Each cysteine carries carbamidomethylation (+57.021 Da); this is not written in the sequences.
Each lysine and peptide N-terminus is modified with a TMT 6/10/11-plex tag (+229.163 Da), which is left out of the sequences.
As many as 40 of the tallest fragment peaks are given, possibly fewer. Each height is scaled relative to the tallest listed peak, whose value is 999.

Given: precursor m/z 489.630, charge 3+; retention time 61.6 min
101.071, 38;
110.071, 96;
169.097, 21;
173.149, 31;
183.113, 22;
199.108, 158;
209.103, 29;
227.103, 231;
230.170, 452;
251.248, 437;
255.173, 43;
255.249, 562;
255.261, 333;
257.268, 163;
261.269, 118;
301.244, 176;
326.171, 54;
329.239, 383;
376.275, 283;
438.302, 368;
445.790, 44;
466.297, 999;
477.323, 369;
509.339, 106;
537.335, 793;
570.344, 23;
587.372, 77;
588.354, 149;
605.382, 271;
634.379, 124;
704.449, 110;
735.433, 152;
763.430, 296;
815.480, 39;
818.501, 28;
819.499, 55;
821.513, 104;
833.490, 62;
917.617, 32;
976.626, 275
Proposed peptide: VHAPEVQTK
Match probability: 99%
Elemental formula: C60[13C]8H113N15[15N]2O18
Share of listed intensity explained: 70%
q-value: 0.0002
Source protein: Liver carboxylesterase 2-like (A0A3Q2CHP4)
Organism: Cyprinodon variegatus
Residues the ladder does not order: none
Labelled peaks: 466.297 -> b2 | 537.335 -> b3 | 230.170 -> tag ion | 329.239 -> b1 | 477.323 -> y2 | 438.302 -> a2 | 763.430 -> b5 | 376.275 -> y1 | 605.382 -> y3 | 227.103 -> internal PE | 301.244 -> a1 | 199.108 -> internal PE-CO | 735.433 -> a5 | 588.354 -> y3-NH3 | 704.449 -> y4 | 509.339 -> a3 | 110.071 -> H immonium | 587.372 -> y3-H2O | 833.490 -> y5 | 326.171 -> internal PEV | 815.480 -> y5-H2O | 101.071 -> Q immonium | 209.103 -> internal HA | 169.097 -> internal AP

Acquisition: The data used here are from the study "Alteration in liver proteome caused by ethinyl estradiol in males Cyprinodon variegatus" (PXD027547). The origin of the sample is Cyprinodon variegatus. Liver proteins extracted in urea/thiourea/CHAPS by sonication, acetone precipitated, trypsin digested, TMT10-plex labelled, pooled, high-pH reversed-phase fractionated into 8 fractions; nanoLC (EASY-nLC) ESI-MS/MS on LTQ Orbitrap Elite. Recorded for this sample: run type: fraction series; material: liver; sex: male; TMT mix: 5 ethinyl estradiol 100 ng/L pools and 5 solvent control (DMSO) pools; time: 7 days exposure. The digest was prepared with trypsin. Spectrometer: LTQ Orbitrap Elite.